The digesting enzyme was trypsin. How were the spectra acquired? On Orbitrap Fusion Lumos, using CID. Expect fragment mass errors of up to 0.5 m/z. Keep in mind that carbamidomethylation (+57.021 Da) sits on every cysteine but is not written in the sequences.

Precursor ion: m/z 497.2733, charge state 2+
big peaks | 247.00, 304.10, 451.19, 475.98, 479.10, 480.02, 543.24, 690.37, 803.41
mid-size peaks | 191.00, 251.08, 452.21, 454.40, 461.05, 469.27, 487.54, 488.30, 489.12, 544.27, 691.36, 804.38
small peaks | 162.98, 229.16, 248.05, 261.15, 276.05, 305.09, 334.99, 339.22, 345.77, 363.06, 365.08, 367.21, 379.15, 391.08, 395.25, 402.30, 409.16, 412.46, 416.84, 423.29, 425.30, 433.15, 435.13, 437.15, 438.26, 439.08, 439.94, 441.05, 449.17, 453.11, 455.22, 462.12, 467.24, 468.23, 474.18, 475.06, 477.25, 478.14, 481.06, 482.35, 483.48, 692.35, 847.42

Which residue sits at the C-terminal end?
Lysine, K.

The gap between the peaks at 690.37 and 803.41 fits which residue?
The peaks are 113.04 apart, matching leucine or isoleucine (L/I) with residue mass 113.08.

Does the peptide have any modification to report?
Yes, the peptide carries carbamylation on the N-terminus.

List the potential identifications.
[Carbamyl]-FLFPEGIK
Match probability: 85%
Other candidates: -

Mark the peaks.
y6 = 690.37, y5 = 543.24, b3 = 451.19, b2 = 304.10, y7 = 803.41, precursor-H2O^2 = 488.30, y6 iso1 = 691.36, b1 = 191.00, y7 iso1 = 804.38, b3 iso1 = 452.21, y5 iso1 = 544.27, a1 = 162.98, b7 = 847.42, b3-H2O = 433.15, a2 = 276.05

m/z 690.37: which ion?
Ion: y6. m/z: 690.37. Corresponds to the last 6 residues (FPEGIK), charge 1+.